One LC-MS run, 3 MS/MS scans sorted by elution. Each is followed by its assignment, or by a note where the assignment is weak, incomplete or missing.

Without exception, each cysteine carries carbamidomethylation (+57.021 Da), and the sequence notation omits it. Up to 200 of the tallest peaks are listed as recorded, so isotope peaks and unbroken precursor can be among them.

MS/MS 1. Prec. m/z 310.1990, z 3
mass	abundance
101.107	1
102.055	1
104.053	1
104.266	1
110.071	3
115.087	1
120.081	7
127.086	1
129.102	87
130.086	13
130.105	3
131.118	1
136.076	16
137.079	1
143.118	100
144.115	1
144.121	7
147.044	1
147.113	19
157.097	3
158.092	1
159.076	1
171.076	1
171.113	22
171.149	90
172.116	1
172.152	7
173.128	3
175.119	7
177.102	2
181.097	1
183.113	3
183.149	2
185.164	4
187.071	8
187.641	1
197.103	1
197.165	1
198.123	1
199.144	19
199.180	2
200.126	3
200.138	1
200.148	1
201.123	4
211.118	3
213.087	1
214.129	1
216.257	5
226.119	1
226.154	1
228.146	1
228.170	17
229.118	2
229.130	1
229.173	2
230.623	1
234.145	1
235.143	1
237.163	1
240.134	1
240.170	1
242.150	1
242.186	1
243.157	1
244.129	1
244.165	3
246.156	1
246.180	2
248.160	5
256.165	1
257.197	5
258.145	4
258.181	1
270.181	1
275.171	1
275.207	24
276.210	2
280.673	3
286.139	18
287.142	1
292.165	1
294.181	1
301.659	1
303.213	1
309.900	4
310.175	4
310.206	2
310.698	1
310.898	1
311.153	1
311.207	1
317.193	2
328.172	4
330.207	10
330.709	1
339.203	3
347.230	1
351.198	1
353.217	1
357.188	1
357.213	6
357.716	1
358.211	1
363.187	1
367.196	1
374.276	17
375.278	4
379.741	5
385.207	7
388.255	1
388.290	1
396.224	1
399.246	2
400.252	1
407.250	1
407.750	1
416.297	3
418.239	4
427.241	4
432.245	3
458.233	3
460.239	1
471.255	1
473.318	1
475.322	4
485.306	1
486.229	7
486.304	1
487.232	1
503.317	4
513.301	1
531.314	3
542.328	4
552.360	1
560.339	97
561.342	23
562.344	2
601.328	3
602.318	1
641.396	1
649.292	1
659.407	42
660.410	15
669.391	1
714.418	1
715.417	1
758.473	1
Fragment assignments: 101.107 imm K, 129.102 y1-H2O, 130.086 y1-NH3, 130.105 y1-H2O M+1, 143.118 a2, 144.121 a2 M+1, 147.113 y1, 157.097 internal VG, 159.076 internal GT[Formyl]-CO, 171.113 b2, 171.149 internal VV-CO, 172.116 b2 M+1, 172.152 internal VV-CO M+1, 187.071 internal GT[Formyl], 187.641 y3 2+, 199.144 internal VV, 201.123 internal T[Formyl]V-CO, 228.170 internal VK, 229.118 internal T[Formyl]V, 229.173 internal VK M+1, 242.186 a3, 243.157 y4-H2O 2+, 256.165 internal VVG, 257.197 y2-H2O, 258.181 y2-NH3, 270.181 b3, 275.207 y2, 276.210 y2 M+1, 280.673 y5 2+, 286.139 internal VGT[Formyl], 287.142 internal VGT[Formyl] M+1, 330.207 y6 2+, 330.709 y6 2+ M+1, 339.203 internal T[Formyl]VK-H2O, 357.213 internal T[Formyl]VK, 374.276 y3, 375.278 y3 M+1, 379.741 y7 2+, 385.207 internal VVGT[Formyl], 485.306 y4-H2O, 503.317 y4, 542.328 y5-H2O, 560.339 y5, 561.342 y5 M+1, 562.344 y5 M+2, 641.396 y6-H2O, 659.407 y6, 660.410 y6 M+1, 758.473 y7
Candidate sequences:
* AVVVGT[Formyl]VKK 85%

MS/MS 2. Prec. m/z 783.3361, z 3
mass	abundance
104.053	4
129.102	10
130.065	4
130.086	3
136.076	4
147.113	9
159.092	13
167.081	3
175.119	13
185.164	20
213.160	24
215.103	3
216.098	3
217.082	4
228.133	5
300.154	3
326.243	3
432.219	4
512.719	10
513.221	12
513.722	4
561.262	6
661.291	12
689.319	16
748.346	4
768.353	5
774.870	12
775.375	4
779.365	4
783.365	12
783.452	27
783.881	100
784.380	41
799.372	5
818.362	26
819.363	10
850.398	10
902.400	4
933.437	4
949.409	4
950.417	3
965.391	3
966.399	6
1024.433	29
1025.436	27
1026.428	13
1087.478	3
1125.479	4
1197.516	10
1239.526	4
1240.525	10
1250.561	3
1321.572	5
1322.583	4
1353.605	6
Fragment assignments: no ion series assigned
Candidate sequences: not identified

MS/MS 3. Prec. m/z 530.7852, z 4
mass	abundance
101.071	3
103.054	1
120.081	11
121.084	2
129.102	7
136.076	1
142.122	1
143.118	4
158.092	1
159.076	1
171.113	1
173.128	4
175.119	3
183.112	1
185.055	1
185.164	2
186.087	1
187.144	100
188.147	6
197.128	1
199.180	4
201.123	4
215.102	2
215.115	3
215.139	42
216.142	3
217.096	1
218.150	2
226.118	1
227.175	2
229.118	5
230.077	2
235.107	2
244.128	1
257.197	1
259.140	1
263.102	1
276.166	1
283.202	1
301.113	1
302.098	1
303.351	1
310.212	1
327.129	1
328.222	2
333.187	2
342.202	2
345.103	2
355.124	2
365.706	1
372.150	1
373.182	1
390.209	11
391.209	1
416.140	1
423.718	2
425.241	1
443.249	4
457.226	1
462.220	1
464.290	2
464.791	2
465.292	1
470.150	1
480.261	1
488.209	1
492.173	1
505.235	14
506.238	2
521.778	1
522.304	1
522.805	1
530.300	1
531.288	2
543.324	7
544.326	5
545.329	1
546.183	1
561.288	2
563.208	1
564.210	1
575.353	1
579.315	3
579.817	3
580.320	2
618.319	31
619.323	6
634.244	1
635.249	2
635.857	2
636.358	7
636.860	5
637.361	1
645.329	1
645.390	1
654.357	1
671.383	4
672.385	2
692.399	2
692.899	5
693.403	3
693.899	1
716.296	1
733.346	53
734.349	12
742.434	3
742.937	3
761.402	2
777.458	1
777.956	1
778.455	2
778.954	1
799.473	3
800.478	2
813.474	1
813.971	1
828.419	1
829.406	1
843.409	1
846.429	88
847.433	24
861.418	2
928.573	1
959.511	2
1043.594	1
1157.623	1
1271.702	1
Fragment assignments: 120.081 imm F, 121.084 imm F M+1, 158.092 y1-NH3, 175.119 y1, 235.107 a2, 259.140 y2-NH3, 263.102 b2, 276.166 y2, 333.187 y3, 492.173 b4, 522.304 y9 2+, 522.805 y9 2+ M+1, 543.324 y5, 544.326 y5 M+1, 545.329 y5 M+2, 546.183 b5-NH3, 563.208 b5, 564.210 b5 M+1, 634.244 b6, 635.249 b6 M+1, 636.358 y11 2+, 636.860 y11 2+ M+1, 637.361 y11 2+ M+2, 654.357 y6-H2O, 692.899 y12 2+, 693.403 y12 2+ M+1, 693.899 y12 2+ M+2, 716.296 b7-NH3, 742.434 y13 2+, 742.937 y13 2+ M+1, 777.956 y14 2+, 778.455 y14 2+ M+1, 778.954 y14 2+ M+2, 813.474 y15 2+, 813.971 y15 2+ M+1, 928.573 y8, 1043.594 y9, 1271.702 y11
Candidate sequences:
* FDDNAAVIIDDKKEPIGTR at M+3 70%

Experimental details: Conditions of this sample: organism: microbial mat metagenome (Epsilon- and Gammaproteobacteria); material: filamentous microbial biofilm; setting: shallow-water marine gas vent, about 3 m depth; extract: total protein, Laemmli buffer and urea, in-gel trypsin digest; method: label-free nanoLC-MS/MS, C18, Q Exactive HF, data-dependent acquisition. Proteolytic enzyme: trypsin.